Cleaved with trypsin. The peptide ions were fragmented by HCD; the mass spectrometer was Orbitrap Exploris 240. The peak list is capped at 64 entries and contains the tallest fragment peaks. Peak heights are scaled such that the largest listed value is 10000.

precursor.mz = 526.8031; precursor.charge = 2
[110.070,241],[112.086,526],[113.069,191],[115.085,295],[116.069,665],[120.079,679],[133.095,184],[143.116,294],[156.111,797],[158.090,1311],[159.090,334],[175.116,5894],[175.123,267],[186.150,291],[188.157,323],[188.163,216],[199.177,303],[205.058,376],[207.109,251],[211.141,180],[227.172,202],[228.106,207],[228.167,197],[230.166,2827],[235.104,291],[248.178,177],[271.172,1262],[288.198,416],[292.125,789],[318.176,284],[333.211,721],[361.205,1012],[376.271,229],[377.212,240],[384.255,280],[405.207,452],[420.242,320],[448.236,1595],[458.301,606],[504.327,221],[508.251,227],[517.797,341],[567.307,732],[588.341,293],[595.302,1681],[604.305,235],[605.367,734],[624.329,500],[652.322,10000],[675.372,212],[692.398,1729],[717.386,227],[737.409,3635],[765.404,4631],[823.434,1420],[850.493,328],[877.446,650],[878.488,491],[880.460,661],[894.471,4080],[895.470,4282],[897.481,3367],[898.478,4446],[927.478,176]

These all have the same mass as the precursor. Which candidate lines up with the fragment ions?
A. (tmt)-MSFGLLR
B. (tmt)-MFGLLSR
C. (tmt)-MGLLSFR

Option A, (tmt)-MSFGLLR. Matched ions (b and y): 11 for A, 4 for B and 4 for C.

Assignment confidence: 99%
Peaks accounted for: Imm-R-NH3 (112.09); Imm-F (120.08); y1-NH3 (158.09); y1 (175.12); int LL-CO (199.18); int SF-CO (207.11); int LL (227.17); cleaved tag (230.17); int SF (235.10); y2-NH3 (271.17); y2 (288.20); int SFG (292.13); int FGL (318.18); a1 (333.21); b1 (361.21); y3-NH3 (384.26); int SFGL (405.21); a2 (420.24); b2 (448.24); y4 (458.30); precursor-H2O++ (517.80); a3 (567.31); y5-NH3 (588.34); b3 (595.30); y5 (605.37); a4 (624.33); b4 (652.32); y6-NH3 (675.37); y6 (692.40); a5 (737.41); b5 (765.40); a6 (850.49); b6 (878.49)